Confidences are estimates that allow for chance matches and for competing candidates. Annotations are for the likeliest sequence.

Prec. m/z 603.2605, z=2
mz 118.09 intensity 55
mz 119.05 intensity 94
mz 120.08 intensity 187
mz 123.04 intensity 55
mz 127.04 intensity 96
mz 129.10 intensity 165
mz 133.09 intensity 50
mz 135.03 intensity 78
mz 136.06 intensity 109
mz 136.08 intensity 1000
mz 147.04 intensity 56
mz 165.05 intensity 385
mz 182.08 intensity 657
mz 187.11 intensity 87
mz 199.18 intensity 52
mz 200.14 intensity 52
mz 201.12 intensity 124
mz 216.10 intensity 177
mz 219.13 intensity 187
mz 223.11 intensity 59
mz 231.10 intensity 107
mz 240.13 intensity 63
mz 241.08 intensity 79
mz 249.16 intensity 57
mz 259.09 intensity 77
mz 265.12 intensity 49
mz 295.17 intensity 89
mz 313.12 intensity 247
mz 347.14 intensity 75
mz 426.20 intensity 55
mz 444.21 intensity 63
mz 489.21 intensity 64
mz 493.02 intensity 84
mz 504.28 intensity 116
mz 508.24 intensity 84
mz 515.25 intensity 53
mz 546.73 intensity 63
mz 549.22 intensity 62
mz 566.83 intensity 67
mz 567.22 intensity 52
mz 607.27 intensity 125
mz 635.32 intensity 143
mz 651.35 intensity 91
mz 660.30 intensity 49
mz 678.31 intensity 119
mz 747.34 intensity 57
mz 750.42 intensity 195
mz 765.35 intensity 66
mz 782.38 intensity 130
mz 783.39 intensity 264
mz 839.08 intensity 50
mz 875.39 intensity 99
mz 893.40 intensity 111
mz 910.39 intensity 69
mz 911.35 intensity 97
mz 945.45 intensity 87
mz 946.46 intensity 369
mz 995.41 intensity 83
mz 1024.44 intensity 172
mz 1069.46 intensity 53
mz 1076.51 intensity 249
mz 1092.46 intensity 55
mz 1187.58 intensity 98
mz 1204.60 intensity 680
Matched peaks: imm Y = 136.08 | y1+ = 182.08 | a2+ = 223.11 | y2+ = 313.12 | SQM internal = 347.14 | b6+ = 607.27 | b7-H2O+ = 660.30 | b7+ = 678.31 | b8-H2O+ = 747.34 | b9-H2O+ = 875.39 | b9+ = 893.40 | b10+ = 1024.44
Peptide: YSDGLAASQMY
Confidence in the match: 99%
Formula: C52H76N12O19S; Calculated monoisotopic mass: 1204.5070 Da; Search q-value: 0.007; Protein match: Pre-B-cell leukemia transcription factor 1 (PBX1, P40424); Position in protein: 384-394; Organism: Homo sapiens; Order not fixed by the main ion series: Y1-A6, S8-Q9
Likely interfering peptide: EEYFMRETV [z=2] - y1+ = 118.09 | y2+ = 219.13 | b2+ = 259.09 | y4+ = 504.28 | y5+ = 635.32 | y6+ = 782.38 | y7+ = 945.45

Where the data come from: Sample organism: Homo sapiens. Experimental condition: material: primary tumor tissue (large intestine); clinical group: mucinous adenocarcinoma; extract: HLA class I peptides (W6/32 immunoprecipitation). No enzymatic digestion preceded the measurement of these peptides. Measurements were performed with Orbitrap Ascend as the instrument.